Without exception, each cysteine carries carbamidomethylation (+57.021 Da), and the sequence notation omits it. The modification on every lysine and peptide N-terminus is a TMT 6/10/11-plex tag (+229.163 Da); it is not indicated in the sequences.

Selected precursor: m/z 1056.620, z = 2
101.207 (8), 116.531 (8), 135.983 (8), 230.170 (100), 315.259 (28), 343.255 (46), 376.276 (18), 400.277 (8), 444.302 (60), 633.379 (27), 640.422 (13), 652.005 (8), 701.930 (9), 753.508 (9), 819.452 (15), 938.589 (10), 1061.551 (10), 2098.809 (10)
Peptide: LTPVLANILEADQEK (near certain, 99%)
Modified residues: only the fixed ones
Formula: C89[13C]8H164N20[15N]2O29
Calculated mass: 2111.2244 Da
Source protein: Serine/threonine-protein kinase TBK1 (TBK1, Q9UHD2)
Protein's organism: Homo sapiens
Termini: one end was not made by the enzyme
Interpreted peaks: whole tag (230.170), a1 (315.259), b1 (343.255), y1 (376.276), b2 (444.302), y3 (633.379), b4 (640.422), b5 (753.508), y5 (819.452), b7 (938.589)

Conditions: Derived from Homo sapiens. Lysate mix (HEK293, K-562, placenta, HepG2) incubated with kinobeads and inhibitor dose series (30 uM start, 5-fold dilution); TMT labelled, no offline fractionation, Orbitrap LC-MS/MS. Experimental condition: material: lysate mix of HEK293, K-562, HepG2 cells and placenta; method: kinobeads pull-down, TMT labelled. The protease here was trypsin.